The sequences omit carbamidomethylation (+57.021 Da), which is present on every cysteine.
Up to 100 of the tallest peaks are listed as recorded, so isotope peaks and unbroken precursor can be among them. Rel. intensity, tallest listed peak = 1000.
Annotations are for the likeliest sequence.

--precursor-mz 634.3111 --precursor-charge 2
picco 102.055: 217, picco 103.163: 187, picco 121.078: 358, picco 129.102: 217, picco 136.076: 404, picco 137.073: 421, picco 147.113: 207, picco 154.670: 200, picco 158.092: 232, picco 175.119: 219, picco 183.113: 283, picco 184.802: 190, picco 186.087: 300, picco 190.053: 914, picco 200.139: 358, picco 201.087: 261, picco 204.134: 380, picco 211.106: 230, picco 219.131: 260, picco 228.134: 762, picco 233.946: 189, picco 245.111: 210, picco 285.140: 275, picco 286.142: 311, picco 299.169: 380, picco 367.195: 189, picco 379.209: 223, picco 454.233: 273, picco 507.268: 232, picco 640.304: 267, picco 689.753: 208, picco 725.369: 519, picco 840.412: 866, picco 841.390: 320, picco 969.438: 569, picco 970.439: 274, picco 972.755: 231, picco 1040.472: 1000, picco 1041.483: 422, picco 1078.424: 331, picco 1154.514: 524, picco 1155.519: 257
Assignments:
* 102.055 = imm. E
* 158.092 = y1-NH3
* 175.119 = y1
* 186.087 = int(NA)
* 200.139 = a2
* 201.087 = int(AE)
* 211.106 = b2-NH3
* 228.134 = b2
* 299.169 = b3
* 379.209 = y3
* 507.268 = y4
* 725.369 = y6
* 840.412 = y7
* 969.438 = y8
* 970.439 = y8 13C
* 1040.472 = y9
* 1041.483 = y9 13C
* 1154.514 = y10
* 1155.519 = y10 13C
Sequence: INAEDAFQGFR
Estimated confidence: very strong
Modified residues: none
Chemical formula: C56H82N16O18
Bond coverage: 8 of 10
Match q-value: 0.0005
Measured neutral mass: 1266.608 Da
Order not fixed by the main ion series: A6-F7, G9-F10

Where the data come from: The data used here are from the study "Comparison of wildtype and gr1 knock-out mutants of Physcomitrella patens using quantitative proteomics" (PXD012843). The sample originates from Physcomitrium patens. Experimental condition: material: protonema; treatment: low light; mixed genotypes: wild type background (plastid roGFP2 sensor line) and gr1 knockout. Protein digestion was performed with trypsin. Data were collected with HCD fragmentation on Q Exactive.